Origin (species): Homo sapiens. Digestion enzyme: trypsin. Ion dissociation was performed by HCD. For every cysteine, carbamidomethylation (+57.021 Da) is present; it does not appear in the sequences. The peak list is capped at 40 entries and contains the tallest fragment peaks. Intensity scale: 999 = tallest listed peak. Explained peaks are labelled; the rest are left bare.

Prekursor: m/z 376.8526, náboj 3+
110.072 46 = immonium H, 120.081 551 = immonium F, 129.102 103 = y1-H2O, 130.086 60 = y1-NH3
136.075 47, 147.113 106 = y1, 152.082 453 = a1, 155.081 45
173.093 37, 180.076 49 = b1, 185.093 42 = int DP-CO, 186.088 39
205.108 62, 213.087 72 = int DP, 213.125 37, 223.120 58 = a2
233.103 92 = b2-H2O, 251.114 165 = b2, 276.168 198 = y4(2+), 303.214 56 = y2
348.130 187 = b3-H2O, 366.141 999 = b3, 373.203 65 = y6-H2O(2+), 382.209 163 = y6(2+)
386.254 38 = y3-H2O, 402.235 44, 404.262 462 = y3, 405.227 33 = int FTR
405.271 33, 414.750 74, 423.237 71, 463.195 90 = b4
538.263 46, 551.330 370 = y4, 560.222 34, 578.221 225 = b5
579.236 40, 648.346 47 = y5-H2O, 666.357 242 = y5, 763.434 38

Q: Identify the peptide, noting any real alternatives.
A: (ac)-HADPDFTRK, confident

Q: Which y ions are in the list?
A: y1, y2, y3, y4, y5 and y6.

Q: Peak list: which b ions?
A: b1, b2, b3, b4 and b5.